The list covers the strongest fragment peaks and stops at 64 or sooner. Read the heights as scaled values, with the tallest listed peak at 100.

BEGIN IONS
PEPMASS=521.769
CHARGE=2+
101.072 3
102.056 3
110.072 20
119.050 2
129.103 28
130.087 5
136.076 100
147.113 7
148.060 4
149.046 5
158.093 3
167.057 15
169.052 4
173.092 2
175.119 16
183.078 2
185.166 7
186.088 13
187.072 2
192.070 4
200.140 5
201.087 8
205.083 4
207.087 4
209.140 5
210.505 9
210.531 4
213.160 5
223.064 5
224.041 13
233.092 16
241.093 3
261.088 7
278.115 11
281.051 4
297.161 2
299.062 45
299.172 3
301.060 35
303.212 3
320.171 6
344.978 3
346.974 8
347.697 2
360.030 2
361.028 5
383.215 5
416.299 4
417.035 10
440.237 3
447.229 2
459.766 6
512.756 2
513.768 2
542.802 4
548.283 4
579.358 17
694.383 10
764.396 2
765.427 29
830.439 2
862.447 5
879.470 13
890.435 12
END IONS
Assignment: YNADYIKR
Match confidence: 99%
Cleavages seen: 7 of 7 | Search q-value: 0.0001 | Neutral mass: 1041.523 Da | Order taken from the database: none
Assigned peaks:
136.076	immonium Y
158.093	y(1)-17
175.119	y(1)
261.088	b(2)-17
278.115	b(2)
303.212	y(2)
347.697	y(5)^2
383.215	y(6)^2
416.299	y(3)
440.237	y(7)^2
512.756	p-18^2
579.358	y(4)
694.383	y(5)
765.427	y(6)
862.447	y(7)-17
879.470	y(7)

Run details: The origin of the sample is Bacillus subtilis subsp. subtilis str. 168. Sample details: strain: 168. Enzyme used for proteolysis: trypsin. The instrument was Q Exactive.